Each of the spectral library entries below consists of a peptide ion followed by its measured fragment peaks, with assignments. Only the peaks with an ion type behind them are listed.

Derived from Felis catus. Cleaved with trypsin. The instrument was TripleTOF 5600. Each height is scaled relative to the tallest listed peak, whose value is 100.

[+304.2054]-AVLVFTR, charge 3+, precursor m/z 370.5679
112.09 3 <R-NH3 immonium>
158.09 14 <y1-NH3>
175.12 34 <y1>
185.17 11 <internal VL-CO>
213.16 5 <internal VL>
219.15 7 <internal VF-CO>
221.13 8 <internal FT-CO>
247.14 3 <internal VF>
249.12 6 <internal FT>
259.14 13 <y2-NH3>
276.17 9 <y2>
305.21 32 <whole tag>
348.25 10 <a1>
376.25 100 <b1>
406.21 8 <y3-NH3>
423.24 34 <y3>
447.32 10 <a2>
475.32 31 <b2>
522.30 28 <y4>
588.39 7 <b3>
635.39 16 <y5>
Certainty: 99%

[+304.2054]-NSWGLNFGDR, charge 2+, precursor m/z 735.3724
175.12 21 <y1>
419.25 11 <b1>
506.29 8 <b2>
591.25 5 <y5-NH3>
608.29 5 <y5>
726.87 6 <precursor-NH3²⁺>
778.40 6 <y7>
964.45 8 <y8>
1051.50 9 <y9>
1469.75 100 <precursor>
Certainty: 99%

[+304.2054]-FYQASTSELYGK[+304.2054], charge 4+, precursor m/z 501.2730
136.08 100 <Y immonium>
217.08 7 <internal SE>
292.13 6 <internal YQ>
424.28 10 <a1>
451.32 23 <y1>
452.28 67 <b1>
508.34 55 <y2>
587.34 6 <a2>
615.34 21 <b2>
671.39 15 <y3>
743.41 21 <b3>
814.44 13 <b4>
883.47 5 <b5-H2O>
901.46 5 <b5>
Certainty: 99%

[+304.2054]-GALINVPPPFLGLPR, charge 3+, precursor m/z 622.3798
175.12 10 <y1>
245.13 16 <internal PF>
255.14 12 <y2-NH3>
362.23 24 <b1>
405.28 22 <a2>
415.24 10 <internal PFLG>
433.27 74 <b2>
442.28 12 <y4>
512.28 9 <internal PPFLG>
518.36 18 <a3>
546.35 100 <b3>
659.44 21 <b4>
702.44 9 <y6>
773.48 51 <b5>
799.48 52 <y7>
896.53 18 <y8>
993.59 67 <y9>
Certainty: 99%

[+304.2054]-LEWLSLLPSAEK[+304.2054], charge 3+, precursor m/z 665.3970
157.10 11 <internal PS-CO>
159.09 24 <W immonium>
167.08 9 <internal PS-H2O>
185.09 11 <internal PS>
418.29 51 <b1>
451.31 45 <y1>
519.35 7 <a2>
547.34 100 <b2>
580.35 11 <y2>
651.40 20 <y3>
705.42 13 <a3>
733.42 47 <b3>
738.42 24 <y4>
835.48 61 <y5>
846.51 24 <b4>
915.53 86 <b5-H2O>
933.52 20 <b5>
1028.61 22 <b6-H2O>
1046.63 9 <b6>
Certainty: 99%